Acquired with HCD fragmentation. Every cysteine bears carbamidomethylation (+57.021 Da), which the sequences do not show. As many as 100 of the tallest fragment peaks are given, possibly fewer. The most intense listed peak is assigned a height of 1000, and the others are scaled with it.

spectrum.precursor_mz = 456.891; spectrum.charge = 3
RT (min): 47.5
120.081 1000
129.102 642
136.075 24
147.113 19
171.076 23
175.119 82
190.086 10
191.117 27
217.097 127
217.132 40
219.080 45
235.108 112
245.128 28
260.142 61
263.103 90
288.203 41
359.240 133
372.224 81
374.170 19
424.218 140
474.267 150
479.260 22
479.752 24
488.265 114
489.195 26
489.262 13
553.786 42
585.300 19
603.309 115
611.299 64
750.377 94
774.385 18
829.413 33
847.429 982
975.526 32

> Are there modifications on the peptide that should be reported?
No, there is none to report.

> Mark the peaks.
Imm-F 120.081, y1 175.119, PF-CO internal 217.132, a2 235.108, PF internal 245.128, MK internal 260.142, b2 263.103, y2 288.203, y3 359.240, PFE internal 374.170, y7++ 424.218, y4 474.267, y8-H2O++ 479.260, y8-NH3++ 479.752, y8++ 488.265, PFED internal 489.195, y9++ 553.786, y5-H2O 585.300, y5 603.309, y10++ 611.299, y6 750.377, y7-H2O 829.413, y7 847.429, y8 975.526

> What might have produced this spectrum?
FDMKPFEDALR (confidence 0.99)

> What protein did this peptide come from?
SHC-transforming protein 1 (SHC1, P29353), residues 459 to 469.

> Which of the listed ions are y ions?
y1, y2, y3, y4, y5, y6, y7, y8, y9 and y10.